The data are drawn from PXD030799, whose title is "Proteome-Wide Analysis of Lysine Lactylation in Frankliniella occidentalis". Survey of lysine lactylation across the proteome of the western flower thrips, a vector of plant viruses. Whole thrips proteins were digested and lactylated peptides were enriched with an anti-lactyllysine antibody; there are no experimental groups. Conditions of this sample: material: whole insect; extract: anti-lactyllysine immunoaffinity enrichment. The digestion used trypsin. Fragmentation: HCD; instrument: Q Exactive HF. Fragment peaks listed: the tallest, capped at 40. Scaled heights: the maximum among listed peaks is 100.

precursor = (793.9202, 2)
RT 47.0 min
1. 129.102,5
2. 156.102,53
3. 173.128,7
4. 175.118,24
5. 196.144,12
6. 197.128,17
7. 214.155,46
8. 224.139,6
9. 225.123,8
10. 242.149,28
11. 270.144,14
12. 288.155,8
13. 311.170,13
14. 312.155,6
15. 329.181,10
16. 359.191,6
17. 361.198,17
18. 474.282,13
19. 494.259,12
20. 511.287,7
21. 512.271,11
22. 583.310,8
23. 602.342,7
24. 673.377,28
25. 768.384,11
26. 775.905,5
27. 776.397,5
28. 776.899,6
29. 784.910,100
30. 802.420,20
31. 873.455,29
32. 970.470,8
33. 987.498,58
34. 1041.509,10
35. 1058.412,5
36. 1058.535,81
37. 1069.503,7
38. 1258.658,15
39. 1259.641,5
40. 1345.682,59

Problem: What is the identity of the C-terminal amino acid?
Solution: Arginine, i.e. R.

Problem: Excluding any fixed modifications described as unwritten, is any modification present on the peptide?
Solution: Affirmative: lactylation on K4.

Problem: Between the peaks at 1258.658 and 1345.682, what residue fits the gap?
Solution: The difference is 87.024, which corresponds to serine (S), residue mass 87.032.

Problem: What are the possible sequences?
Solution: QLSK[+72.0211]ANAEAQLWR - probable, 90%

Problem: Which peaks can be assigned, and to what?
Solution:
  175.118 y1
  361.198 y2
  474.282 y3
  602.342 y4
  673.377 y5
  802.420 y6
  873.455 y7
  987.498 y8
  1058.535 y9
  1258.658 y10
  1345.682 y11
  242.149 b2
  329.181 b3
  970.470 y8-NH3
  1041.509 y9-NH3
  224.139 b2-H2O
  225.123 b2-NH3
  311.170 b3-H2O
  312.155 b3-NH3
  511.287 b4-H2O
  512.271 b4-NH3
  583.310 b5-NH3
  768.384 b7-NH3
  214.155 a2
  784.910 precursor-H2O 2+
  270.144 internal SK[+72.0211]-H2O
  288.155 internal SK[+72.0211]
  359.191 internal SK[+72.0211]A

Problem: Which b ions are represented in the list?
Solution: b2 and b3.

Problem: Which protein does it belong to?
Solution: Myosin heavy chain, muscle isoform X5 (LOC113201709, A0A9C6XQK9, Frankliniella occidentalis), residues 1366 to 1378 (shared; other genes: 1).